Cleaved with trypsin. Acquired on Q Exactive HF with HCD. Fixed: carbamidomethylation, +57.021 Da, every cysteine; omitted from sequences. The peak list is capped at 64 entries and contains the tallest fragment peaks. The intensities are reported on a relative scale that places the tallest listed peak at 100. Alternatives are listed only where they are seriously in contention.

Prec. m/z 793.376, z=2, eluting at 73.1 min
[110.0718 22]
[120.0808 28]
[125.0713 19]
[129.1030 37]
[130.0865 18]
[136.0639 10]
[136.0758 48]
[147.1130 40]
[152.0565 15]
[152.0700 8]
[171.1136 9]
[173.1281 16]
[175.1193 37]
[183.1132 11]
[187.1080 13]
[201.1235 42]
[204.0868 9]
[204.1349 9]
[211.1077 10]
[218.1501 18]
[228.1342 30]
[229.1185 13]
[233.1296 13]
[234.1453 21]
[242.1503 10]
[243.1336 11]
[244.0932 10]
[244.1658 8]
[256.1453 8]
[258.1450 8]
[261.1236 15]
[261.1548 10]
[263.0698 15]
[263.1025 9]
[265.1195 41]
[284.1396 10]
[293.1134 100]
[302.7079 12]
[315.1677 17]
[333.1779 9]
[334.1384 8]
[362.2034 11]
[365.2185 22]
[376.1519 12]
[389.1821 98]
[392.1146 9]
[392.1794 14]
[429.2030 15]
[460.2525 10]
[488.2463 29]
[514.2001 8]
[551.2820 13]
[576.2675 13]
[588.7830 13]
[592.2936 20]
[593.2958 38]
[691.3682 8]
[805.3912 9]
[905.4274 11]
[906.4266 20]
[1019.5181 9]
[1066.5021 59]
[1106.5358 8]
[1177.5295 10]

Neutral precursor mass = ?
Multiplying (m/z − 1.00728) by 2 gives a neutral mass of 1584.737 Da.

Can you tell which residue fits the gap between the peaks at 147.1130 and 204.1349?
Gap of 57.0219 observed, consistent with residue mass 57.0215 for glycine (G).

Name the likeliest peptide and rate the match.
YEVQPDYVTETGGK, very high, 99%

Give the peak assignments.
b(2) = 293.1134 | y(10) = 1066.5021 | immonium Y = 136.0758 | a(2) = 265.1195 | y(1) = 147.1130 | y(1)-H2O = 129.1030 | y(6) = 592.2936 | y(1)-NH3 = 130.0865 | b(3) = 392.1794 | y(2)-NH3 = 187.1080 | internal-PDYVT = 576.2675 | y(11)-H2O^2+ = 588.7830 | internal-PDY = 376.1519 | y(4) = 362.2034 | y(11)-NH3 = 1177.5295 | y(3) = 261.1548 | y(2) = 204.1349 | y(7) = 691.3682

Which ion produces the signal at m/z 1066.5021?
m/z 1066.5021 = y(10); the last 10 residues (PDYVTETGGK), charge 1+.

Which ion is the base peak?
m/z 293.1134, ion b(2), the first 2 residues (YE), charge 1+.

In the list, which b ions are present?
b2 and b3.

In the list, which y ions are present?
y1, y2, y3, y4, y6, y7 and y10.